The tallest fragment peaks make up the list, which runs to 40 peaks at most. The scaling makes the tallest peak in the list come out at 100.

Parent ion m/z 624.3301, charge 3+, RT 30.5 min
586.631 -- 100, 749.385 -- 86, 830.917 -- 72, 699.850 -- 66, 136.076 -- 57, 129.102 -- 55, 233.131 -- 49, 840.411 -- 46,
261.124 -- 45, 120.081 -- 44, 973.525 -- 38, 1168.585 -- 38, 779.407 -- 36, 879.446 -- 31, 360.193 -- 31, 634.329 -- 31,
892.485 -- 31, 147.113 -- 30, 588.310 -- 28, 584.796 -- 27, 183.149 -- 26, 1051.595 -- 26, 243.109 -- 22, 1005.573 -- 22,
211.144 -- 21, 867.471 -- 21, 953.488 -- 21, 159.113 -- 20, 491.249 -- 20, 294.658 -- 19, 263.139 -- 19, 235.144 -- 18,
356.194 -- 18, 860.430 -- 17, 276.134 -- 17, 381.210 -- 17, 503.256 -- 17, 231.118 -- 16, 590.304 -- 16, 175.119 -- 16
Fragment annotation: {"147.113": "y(1) +K", "381.210": "y(3) +YA", "840.411": "y(7)", "953.488": "y(8) +L", "1168.585": "y(10) +SQ", "584.796": "y(10)(2+)", "634.329": "y(11)(2+) +V", "699.850": "y(12)(2+) +M", "749.385": "y(13)(2+) +V", "830.917": "y(14)(2+) +Y", "879.446": "y(15)(2+) +P", "586.631": "y(15)(3+)", "211.144": "b(2) +LP", "129.102": "y(1)-H2O", "356.194": "b(3)-H2O", "183.149": "a(2)", "231.118": "internal-VM", "233.131": "internal-PY-CO", "235.144": "internal-YV-CO", "261.124": "internal-PY", "263.139": "internal-YV", "360.193": "internal-PYV", "590.304": "internal-PYVMV", "136.076": "immonium Y"}
Ranking:
* LPYVMVSQLSKEDYAK (prob. 99%)
Elemental formula: C85H135N19O26S | Bond coverage: 10 of 15 | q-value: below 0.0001 | Protein: Peptidoglycan glycosyltransferase (Celly_0779, F0RCD4) | Residues: 109-124 | Taxon: Cellulophaga lytica | Neutral mass: 1869.968 Da

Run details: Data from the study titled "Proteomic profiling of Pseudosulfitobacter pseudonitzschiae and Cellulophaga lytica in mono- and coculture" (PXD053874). The study's record names Cellulophaga lytica and Pseudosulfitobacter pseudonitzschiae. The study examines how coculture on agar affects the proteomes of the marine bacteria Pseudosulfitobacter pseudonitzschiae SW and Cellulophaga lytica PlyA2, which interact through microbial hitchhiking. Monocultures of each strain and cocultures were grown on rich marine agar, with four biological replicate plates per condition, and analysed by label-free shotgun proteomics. Recorded for this sample: material: cells from agar colonies; medium: RMAR agar (1.2% agar). Protease for the digest: trypsin. Spectra were acquired by HCD fragmentation; the instrument was Orbitrap Exploris 480.